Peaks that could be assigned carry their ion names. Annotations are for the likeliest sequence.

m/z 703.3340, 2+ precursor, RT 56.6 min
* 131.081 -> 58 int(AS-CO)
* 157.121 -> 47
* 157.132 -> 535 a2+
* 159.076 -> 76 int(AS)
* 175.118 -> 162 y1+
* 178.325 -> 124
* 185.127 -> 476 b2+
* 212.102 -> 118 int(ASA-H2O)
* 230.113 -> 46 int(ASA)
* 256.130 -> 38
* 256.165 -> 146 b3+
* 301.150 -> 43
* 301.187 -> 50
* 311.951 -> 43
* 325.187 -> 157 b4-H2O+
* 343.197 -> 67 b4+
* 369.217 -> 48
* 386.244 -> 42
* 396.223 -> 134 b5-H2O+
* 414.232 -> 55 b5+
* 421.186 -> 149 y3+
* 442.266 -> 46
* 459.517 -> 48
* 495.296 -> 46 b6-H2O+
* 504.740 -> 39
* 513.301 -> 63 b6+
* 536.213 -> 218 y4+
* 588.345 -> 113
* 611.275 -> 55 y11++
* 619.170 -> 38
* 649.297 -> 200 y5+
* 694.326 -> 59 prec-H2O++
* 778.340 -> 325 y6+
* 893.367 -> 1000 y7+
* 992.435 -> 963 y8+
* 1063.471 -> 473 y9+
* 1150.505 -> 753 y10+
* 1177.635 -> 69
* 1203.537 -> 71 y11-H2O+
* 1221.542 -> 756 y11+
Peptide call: ALASAVDEIDMDR
Estimated confidence: 99%
Precursor error: -1.5 ppm; Backbone bonds with an ion: 10 of 12; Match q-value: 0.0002; Measured neutral mass: 1404.653 Da; Stretches of unproven order: A1-L2, M11-D12

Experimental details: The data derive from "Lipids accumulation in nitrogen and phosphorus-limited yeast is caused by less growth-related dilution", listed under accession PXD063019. The study's record names Yarrowia lipolytica and Rhodotorula toruloides. The sample: strain: IFO0880; material: cells; method: label-free data-dependent acquisition, Orbitrap Fusion Lumos. The protease here was trypsin. Fragmentation mode: HCD.